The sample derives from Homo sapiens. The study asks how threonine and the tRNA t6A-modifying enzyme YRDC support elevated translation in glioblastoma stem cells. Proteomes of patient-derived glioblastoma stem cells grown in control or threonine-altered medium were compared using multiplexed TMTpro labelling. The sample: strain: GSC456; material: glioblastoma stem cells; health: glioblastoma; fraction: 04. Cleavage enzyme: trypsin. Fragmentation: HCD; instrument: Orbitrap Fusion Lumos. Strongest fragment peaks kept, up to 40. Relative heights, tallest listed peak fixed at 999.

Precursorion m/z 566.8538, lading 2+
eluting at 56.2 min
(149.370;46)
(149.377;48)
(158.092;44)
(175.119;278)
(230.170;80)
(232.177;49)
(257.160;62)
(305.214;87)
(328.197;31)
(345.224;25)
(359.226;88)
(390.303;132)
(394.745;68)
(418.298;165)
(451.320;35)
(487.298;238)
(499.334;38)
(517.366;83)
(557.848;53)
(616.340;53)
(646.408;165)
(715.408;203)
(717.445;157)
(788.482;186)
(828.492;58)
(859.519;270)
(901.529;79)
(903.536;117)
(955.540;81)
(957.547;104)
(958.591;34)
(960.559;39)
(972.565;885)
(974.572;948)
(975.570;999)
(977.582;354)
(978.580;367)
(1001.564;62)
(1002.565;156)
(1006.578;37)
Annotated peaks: 175.12 (y1); 859.52 (b6); 487.30 (y5); 715.41 (y7); 788.48 (b5); 646.41 (b3); 418.30 (b1); 717.45 (b4); 390.30 (a1); 305.21 (cleaved tag); 517.37 (b2); 257.16 (y2-NH3); 616.34 (y6); 557.85 (parent-H2O++); 158.09 (y1-NH3); 958.59 (b7); 328.20 (y3-NH3); 345.22 (y3)
Putative IDs: {"(tmtpro)-IVEAAAVR": 0.99}
Molecular formula: C44[13C]7H90N12[15N]2O14 | Monoisotopic mass: 1131.6936 Da | Error: -0.5 ppm | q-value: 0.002 | Observed mass: 1131.693 Da | Cleavage: one end was not made by the enzyme